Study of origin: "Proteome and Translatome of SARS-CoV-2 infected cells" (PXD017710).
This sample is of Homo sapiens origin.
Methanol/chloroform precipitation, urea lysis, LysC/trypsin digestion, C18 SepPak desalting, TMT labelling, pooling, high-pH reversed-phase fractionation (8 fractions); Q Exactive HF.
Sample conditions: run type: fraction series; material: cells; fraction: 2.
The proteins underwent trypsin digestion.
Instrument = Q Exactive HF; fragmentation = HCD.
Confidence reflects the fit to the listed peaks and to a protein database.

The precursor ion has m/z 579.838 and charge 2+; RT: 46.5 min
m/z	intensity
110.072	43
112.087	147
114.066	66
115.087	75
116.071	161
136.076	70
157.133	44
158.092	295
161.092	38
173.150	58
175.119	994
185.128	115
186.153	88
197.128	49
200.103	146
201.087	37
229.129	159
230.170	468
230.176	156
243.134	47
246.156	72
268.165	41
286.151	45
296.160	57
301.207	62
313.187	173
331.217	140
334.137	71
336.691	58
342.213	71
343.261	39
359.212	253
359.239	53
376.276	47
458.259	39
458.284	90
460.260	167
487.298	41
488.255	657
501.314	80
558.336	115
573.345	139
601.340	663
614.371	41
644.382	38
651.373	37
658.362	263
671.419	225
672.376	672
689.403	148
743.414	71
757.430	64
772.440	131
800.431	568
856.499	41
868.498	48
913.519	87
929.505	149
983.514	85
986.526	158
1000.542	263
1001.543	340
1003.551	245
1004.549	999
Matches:
* [TMT6plex]-EEIAQLAR, probability 0.99
Molecular formula: C47[13C]4H88N13[15N]O16 | Theoretical neutral mass: 1157.6607 Da | Bonds covered: 7 of 7 | From protein: Sigma non-opioid intracellular receptor 1 (SIGMAR1, Q99720) | Location: 40-47 | Taxon: Homo sapiens | Measured neutral mass: 1157.661 Da | Stretches of unproven order: none
Annotation: 112.087 (imm. R-NH3), 157.133 (internal IA-CO), 158.092 (y1-NH3+), 175.119 (y1+), 185.128 (internal IA), 200.103 (internal AQ), 229.129 (y2-NH3+), 230.170 (intact tag), 243.134 (internal EI), 246.156 (y2+), 313.187 (internal IAQ), 331.217 (a1+), 342.213 (y3-NH3+), 359.212 (b1+), 359.239 (y3+), 460.260 (a2+), 487.298 (y4+), 488.255 (b2+), 558.336 (y5+), 573.345 (a3+), 601.340 (b3+), 644.382 (a4+), 671.419 (y6+), 672.376 (b4+), 772.440 (a5+), 800.431 (b5+), 913.519 (b6+)